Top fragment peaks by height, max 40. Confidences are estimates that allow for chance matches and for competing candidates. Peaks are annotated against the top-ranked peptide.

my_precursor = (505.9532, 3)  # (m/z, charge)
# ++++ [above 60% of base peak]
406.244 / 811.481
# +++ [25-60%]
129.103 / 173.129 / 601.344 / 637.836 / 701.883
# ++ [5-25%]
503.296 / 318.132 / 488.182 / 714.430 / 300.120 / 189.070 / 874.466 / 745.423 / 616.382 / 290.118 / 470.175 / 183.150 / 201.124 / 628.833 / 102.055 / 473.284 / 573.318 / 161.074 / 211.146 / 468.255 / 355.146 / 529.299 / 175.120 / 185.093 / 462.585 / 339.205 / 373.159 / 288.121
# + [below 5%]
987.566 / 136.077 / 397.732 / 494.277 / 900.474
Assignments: y4 (503.296) | y5 +I (616.382) | y6 +E (745.423) | y7 +E (874.466) | y8^2 +L (494.277) | y10^2 +SA (573.318) | y11^2 +E (637.836) | y12^2 +K (701.883) | y12^3 (468.255) | b5 (529.299) | b8 +LEE (900.474) | y1-H2O (129.103) | y11-H2O^2 (628.833) | internal-ESA (288.121) | imm E (102.055)
Peptide candidates:
1) IKESALEEIAREK, 99%
Molecular formula: C65H114N18O23 | Matched intensity: 34% | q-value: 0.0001 | Order taken from the database: S4-A5, A10-K13

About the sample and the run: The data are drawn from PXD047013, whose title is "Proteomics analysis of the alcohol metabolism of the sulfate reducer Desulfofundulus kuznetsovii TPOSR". The sample material stems from Desulfofundulus sp. TPOSR. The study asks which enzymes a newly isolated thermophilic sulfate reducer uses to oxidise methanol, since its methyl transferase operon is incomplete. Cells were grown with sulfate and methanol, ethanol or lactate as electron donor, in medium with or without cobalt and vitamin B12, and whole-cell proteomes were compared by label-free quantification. Experimental condition: strain: TPOSR (DSM 110707); genome: GCF_011393055.1; material: cells; treatment: lactate (20 mM) as electron donor; time: mid-exponential phase. The peptides result from digestion with trypsin. Fragmentation was carried out by HCD, with Orbitrap Exploris 480 as the instrument.